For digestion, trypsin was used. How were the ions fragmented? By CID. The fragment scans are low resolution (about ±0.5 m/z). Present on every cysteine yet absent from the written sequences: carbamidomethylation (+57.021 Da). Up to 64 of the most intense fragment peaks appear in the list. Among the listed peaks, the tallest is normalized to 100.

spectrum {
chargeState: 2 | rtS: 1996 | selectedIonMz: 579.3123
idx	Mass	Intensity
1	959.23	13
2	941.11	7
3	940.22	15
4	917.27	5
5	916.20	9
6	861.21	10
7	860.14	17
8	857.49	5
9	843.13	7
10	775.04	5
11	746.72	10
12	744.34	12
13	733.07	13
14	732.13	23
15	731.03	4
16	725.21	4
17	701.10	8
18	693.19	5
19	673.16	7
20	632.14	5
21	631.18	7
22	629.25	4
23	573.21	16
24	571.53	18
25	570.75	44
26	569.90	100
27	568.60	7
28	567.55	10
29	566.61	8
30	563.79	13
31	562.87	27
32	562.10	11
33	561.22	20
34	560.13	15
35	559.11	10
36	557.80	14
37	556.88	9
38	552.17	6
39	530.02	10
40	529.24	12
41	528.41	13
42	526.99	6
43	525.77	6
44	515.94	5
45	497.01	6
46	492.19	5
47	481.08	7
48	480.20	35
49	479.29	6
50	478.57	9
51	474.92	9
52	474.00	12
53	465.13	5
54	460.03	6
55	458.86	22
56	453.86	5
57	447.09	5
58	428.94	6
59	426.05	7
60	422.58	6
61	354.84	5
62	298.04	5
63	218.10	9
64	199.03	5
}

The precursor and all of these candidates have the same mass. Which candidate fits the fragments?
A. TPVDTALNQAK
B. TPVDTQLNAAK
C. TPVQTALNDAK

C. How many b and y ions does each candidate match? 10 for A, 9 for B and 14 for C.

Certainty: 99%
Fragment annotation:
* 569.90 = precursor-H2O++
* 480.20 = y9++
* 732.13 = y7
* 860.14 = y8
* 560.13 = y5
* 940.22 = b9
* 733.07 = y7 13C
* 959.23 = y9
* 861.21 = y8 13C
* 426.05 = b4
* 631.18 = y6
* 941.11 = b9 13C
* 843.13 = y8-NH3
* 428.94 = y4-H2O
* 298.04 = b3
* 447.09 = y4
* 199.03 = b2
* 693.19 = b7-H2O